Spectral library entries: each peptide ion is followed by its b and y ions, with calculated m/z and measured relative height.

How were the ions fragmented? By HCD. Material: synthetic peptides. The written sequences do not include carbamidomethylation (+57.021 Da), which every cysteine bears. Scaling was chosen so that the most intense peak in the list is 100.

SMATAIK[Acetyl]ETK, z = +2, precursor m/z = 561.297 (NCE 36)
1) (147.113,9%) y1
2) (219.080,100%) b2
3) (248.160,25%) y2
4) (290.117,21%) b3
5) (330.700,3%) y5²⁺
6) (366.219,2%) y6²⁺
7) (377.203,22%) y3
8) (391.165,4%) b4
9) (416.742,1%) y7²⁺
10) (462.202,2%) b5
11) (547.309,76%) y4
12) (660.393,47%) y5
13) (731.430,50%) y6
14) (832.477,51%) y7
15) (903.515,74%) y8

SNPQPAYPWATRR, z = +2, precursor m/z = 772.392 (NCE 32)
1) (175.119,15%) y1
2) (202.082,14%) b2
3) (299.135,6%) b3
4) (331.220,1%) y2
5) (393.722,2%) y6²⁺
6) (427.194,2%) b4
7) (559.299,35%) y9²⁺
8) (671.854,100%) y11²⁺
9) (728.876,6%) y12²⁺
10) (758.347,2%) b7
11) (786.437,17%) y6
12) (949.500,5%) y7
13) (1020.537,1%) y8
14) (1117.590,38%) y9
15) (1245.649,2%) y10
16) (1369.665,5%) b12

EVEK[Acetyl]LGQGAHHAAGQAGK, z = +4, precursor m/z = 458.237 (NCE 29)
1) (138.089,2%) y3²⁺
2) (147.113,12%) y1
3) (204.134,12%) y2
4) (229.118,2%) b2
5) (275.171,10%) y3
6) (335.506,6%) y11³⁺
7) (370.196,13%) y8²⁺
8) (378.192,1%) y12³⁺
9) (397.199,15%) y13³⁺
10) (434.894,7%) y14³⁺
11) (438.725,19%) y9²⁺
12) (460.251,12%) y5
13) (474.244,6%) y10²⁺
14) (491.595,13%) y15³⁺
15) (502.755,85%) y11²⁺
16) (528.266,7%) b4
17) (531.289,14%) y6
18) (534.610,2%) y16³⁺
19) (566.784,11%) y12²⁺
20) (595.295,100%) y13²⁺
21) (602.326,22%) y7
22) (651.837,37%) y14²⁺
23) (739.385,18%) y8
24) (876.443,2%) y9

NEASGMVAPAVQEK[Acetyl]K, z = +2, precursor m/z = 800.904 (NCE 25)
1) (147.113,3%) y1
2) (244.093,30%) b2
3) (315.130,24%) b3
4) (317.218,4%) y2
5) (402.162,10%) b4
6) (446.261,4%) y3
7) (459.183,4%) b5
8) (574.320,12%) y4
9) (590.224,17%) b6
10) (673.388,5%) y5
11) (679.361,4%) y13²⁺
12) (689.292,19%) b7
13) (744.425,2%) y6
14) (760.329,15%) b8
15) (841.478,100%) y7
16) (912.515,89%) y8
17) (928.419,1%) b10
18) (1011.583,49%) y9
19) (1027.488,3%) b11
20) (1142.624,12%) y10
21) (1199.645,27%) y11
22) (1286.677,31%) y12
23) (1357.714,13%) y13
24) (1454.694,1%) b14

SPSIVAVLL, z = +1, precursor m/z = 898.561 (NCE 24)
1) (385.208,6%) b4
2) (484.277,22%) b5
3) (514.360,3%) y5
4) (555.314,43%) b6
5) (654.382,100%) b7
6) (767.466,62%) b8

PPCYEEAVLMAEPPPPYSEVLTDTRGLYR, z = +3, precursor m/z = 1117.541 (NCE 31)
1) (175.119,11%) y1
2) (195.113,4%) b2
3) (355.143,8%) b3
4) (383.222,25%) y6²⁺
5) (518.207,3%) b4
6) (647.249,10%) b5
7) (765.437,18%) y6
8) (776.292,10%) b6
9) (847.329,9%) b7
10) (883.957,12%) y15²⁺
11) (932.484,14%) y16²⁺
12) (946.398,14%) b8
13) (981.010,67%) y17²⁺
14) (981.511,100%) y8
15) (1045.531,5%) y18²⁺
16) (1059.482,13%) b9
17) (1081.050,11%) y19²⁺
18) (1146.570,11%) y20²⁺
19) (1190.522,3%) b10
20) (1203.112,9%) y21²⁺
21) (1252.646,4%) y22²⁺
22) (1390.602,10%) b12
23) (1766.907,4%) y15